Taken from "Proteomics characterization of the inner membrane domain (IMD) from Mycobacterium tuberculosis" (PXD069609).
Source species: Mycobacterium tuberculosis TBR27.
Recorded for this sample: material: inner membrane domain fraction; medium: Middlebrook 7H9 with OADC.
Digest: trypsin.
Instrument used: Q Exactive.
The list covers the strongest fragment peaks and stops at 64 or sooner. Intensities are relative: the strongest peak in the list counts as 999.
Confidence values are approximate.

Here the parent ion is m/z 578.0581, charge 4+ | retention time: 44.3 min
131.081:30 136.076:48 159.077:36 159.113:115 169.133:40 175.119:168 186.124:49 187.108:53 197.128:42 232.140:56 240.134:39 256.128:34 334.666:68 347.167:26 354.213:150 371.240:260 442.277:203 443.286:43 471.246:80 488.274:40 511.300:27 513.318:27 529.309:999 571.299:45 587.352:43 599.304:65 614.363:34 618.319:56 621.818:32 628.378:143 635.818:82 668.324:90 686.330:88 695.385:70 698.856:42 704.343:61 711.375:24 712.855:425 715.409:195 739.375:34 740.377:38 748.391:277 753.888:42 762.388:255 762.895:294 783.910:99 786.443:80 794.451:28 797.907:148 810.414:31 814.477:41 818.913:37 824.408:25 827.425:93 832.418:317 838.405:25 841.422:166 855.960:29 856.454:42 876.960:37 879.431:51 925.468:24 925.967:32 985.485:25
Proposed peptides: {"RGWAQSVAEREPGVASVSAPVR": 0.99}
PTMs: none
Calculated monoisotopic mass: 2308.2036 Da
Mass error: -0.1 ppm
Backbone bonds with an ion: 14 of 21
Precursor neutral mass: 2308.203 Da
Stretches of unproven order: R1-A4, V7-E9, P12-G13, P20-V21
Ion assignments: internal-AS-CO at 131.081 | internal-AS at 159.077 | internal-SV-CO at 159.113 | internal-PV-CO at 169.133 | y1 at 175.119 | y3++ at 186.124 | internal-SV at 187.108 | internal-PV at 197.128 | internal-SAP at 256.128 | b6-H2O++ at 334.666 | y3-NH3 at 354.213 | y3 at 371.240 | y4 at 442.277 | y4 13C at 443.286 | b4 at 471.246 | y5-H2O at 511.300 | y5 at 529.309 | b10++ at 571.299 | b5 at 599.304 | y6 at 628.378 | b11++ at 635.818 | b6-H2O at 668.324 | b6 at 686.330 | b13-NH3++ at 704.343 | b13++ at 712.855 | y7 at 715.409 | b14++ at 762.388 | b14++ 13C at 762.895 | y8 at 786.443 | b15++ at 797.907 | b16-H2O++ at 832.418 | b16++ at 841.422 | y17++ at 855.960 | y17++ 13C at 856.454 | b18-H2O++ at 925.468 | b18-NH3++ at 925.967 | b9 at 985.485
Likely co-fragmented peptide: RPLGDGVVTGYGTIDGR/3 at m/z 578.30, with y2 at 232.140 | y3 at 347.167 | y6 at 618.319 | b7 at 695.385 | b8 at 794.451 | y8 at 838.405